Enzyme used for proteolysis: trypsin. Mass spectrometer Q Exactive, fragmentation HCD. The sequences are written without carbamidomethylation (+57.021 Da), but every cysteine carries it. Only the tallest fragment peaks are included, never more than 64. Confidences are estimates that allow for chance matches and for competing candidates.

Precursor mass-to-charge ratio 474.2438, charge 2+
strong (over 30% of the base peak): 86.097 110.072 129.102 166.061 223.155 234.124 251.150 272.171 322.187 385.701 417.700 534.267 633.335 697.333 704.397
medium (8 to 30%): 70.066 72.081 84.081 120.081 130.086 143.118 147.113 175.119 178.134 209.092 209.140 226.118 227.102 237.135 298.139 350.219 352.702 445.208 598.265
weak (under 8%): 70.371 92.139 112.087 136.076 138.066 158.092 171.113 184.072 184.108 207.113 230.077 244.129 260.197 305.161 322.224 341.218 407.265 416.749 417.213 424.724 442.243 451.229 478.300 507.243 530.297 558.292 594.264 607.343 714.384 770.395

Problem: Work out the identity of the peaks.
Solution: 175.119 [y1]; 322.187 [y2]; 451.229 [y3]; 598.265 [y4]; 697.333 [y5]; 417.700 [y6++]; 251.150 [b2]; 350.219 [b3]; 158.092 [y1-NH3]; 305.161 [y2-NH3]; 534.267 [y4-CH4SO]; 633.335 [y5-CH4SO]; 770.395 [y6-CH4SO]; 385.701 [y6-CH4SO++]; 223.155 [a2]; 322.224 [a3]; 442.243 [parent-CH4SO++]; 72.081 [V immonium]; 86.097 [L/I immonium]; 110.072 [H immonium]; 112.087 [R-NH3 immonium]; 120.081 [F immonium]

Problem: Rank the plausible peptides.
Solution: LHVM[Oxidation]EFR - very strong, 99%

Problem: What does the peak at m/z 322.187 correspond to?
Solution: Ion y2 is the peak at m/z 322.187: the last 2 residues (FR), charge 1+.

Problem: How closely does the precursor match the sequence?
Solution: From the calculated m/z, 474.2420, an error of +3.8 ppm follows.

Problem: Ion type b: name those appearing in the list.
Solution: b2 and b3.